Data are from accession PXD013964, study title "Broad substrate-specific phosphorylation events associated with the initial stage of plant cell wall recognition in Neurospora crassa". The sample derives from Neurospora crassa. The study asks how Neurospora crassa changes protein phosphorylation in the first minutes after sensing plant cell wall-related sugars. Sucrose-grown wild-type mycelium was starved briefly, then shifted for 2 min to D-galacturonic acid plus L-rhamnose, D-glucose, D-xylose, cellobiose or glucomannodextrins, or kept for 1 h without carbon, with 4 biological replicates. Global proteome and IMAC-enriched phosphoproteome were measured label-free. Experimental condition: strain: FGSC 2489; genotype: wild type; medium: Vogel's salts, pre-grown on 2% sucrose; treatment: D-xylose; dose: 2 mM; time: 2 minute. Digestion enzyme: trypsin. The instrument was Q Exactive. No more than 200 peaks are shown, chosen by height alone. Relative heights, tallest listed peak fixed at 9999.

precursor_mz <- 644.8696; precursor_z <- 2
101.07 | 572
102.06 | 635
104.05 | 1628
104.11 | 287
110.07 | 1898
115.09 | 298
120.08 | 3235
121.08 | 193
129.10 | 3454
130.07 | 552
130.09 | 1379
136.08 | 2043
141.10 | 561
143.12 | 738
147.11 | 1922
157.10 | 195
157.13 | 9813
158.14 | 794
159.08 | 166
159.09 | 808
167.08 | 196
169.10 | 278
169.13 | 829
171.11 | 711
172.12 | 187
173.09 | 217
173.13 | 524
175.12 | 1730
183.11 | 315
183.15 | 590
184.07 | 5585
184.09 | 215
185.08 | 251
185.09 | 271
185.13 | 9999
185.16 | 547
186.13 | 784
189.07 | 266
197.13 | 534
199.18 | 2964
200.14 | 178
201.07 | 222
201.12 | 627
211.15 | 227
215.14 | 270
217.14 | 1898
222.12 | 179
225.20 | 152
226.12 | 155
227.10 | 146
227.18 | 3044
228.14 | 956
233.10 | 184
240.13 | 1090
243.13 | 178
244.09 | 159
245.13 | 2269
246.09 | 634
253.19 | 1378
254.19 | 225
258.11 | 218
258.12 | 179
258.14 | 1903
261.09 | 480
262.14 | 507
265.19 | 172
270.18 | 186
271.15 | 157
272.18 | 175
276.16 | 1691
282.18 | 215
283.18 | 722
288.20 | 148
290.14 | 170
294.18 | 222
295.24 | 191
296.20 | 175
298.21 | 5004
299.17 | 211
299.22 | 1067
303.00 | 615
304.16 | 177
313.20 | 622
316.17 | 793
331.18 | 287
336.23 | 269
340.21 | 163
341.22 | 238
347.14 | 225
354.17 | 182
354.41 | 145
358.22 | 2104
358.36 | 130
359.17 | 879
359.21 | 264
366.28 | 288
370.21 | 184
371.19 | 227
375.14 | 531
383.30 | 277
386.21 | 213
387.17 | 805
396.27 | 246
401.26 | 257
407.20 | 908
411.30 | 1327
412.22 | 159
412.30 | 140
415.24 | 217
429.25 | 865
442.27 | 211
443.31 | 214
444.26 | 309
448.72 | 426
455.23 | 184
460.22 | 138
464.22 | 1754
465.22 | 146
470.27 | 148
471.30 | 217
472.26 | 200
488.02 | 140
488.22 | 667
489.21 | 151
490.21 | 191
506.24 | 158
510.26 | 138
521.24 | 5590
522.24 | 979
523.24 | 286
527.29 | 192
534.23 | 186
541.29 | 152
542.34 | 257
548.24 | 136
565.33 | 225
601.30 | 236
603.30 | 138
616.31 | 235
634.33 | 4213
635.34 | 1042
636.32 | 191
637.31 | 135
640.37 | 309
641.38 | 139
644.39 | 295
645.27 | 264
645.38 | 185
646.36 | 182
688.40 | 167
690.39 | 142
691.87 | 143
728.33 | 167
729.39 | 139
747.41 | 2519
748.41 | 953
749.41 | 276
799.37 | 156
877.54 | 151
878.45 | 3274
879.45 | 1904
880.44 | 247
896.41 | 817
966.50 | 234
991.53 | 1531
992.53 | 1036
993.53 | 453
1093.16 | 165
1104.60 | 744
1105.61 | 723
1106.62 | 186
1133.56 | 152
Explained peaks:
147.11  y1
276.16  y2
407.20  y3
464.22  y4
521.24  y5
634.33  y6
747.41  y7
878.45  y8
991.53  y9
185.13  b2
298.21  b3
411.30  b4
542.34  b5
129.10  y1-H2O
130.09  y1-NH3
258.14  y2-H2O
157.13  a2
383.30  a4
143.12  internal LG-CO
171.11  internal LG
189.07  internal GM
199.18  internal IL-CO
217.14  internal LM-CO
227.18  internal IL
228.14  internal LGG
233.10  internal ME-CO
245.13  internal LM
246.09  internal GGM
261.09  internal ME
341.22  internal LLGG
358.22  internal LLM
359.17  internal LGGM
375.14  internal GGME
415.24  internal MLLG
471.30  internal ILLM
102.06  imm E
104.05  imm M
158.14  a2 M+1
172.12  internal LG M+1
186.13  b2 M+1
299.22  b3 M+1
412.30  b4 M+1
465.22  y4 M+1
522.24  y5 M+1
748.41  y7 M+1
879.45  y8 M+1
992.53  y9 M+1
993.53  y9 M+2
Proposed peptides:
1. AILLMLLGGMEK [99%]
Elemental formula: C58H105N13O15S2; Error: -3.7 ppm; Intensity explained: 63%; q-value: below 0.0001; Protein: DNA replication licensing factor MCM3 (NCU08009, Q7SAN2); Location: 322-333; Taxon: Neurospora crassa